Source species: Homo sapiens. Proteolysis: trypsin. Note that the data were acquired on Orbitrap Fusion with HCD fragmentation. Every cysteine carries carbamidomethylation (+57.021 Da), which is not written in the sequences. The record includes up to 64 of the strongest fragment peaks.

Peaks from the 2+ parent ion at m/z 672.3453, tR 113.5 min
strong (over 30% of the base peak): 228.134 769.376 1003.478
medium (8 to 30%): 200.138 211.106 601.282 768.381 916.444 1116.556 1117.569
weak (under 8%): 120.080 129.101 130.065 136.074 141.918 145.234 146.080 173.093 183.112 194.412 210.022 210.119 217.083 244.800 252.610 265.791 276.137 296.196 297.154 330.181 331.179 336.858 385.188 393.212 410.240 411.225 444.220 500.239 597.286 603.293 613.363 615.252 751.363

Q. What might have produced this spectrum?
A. LNISFPATGCQK[Label:13C(6)15N(2)]
Confidence in the match: 0.99
Not ruled out: none found

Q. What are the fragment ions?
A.
769.376  y_7
228.134  b_2
1003.478  y_9
916.444  y_8
601.282  y_5
211.106  b_2-17
200.138  a_2
1116.556  y_10
410.240  b_4-18
500.239  y_4
120.080  immonium F
411.225  b_4-17
751.363  y_7-18
615.252  internal PATGCQ
173.093  internal AT
385.188  y_7(2+)

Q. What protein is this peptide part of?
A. Small ribosomal subunit protein eS6 (RPS6, P62753), residues 3 to 14.

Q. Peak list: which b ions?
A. b2.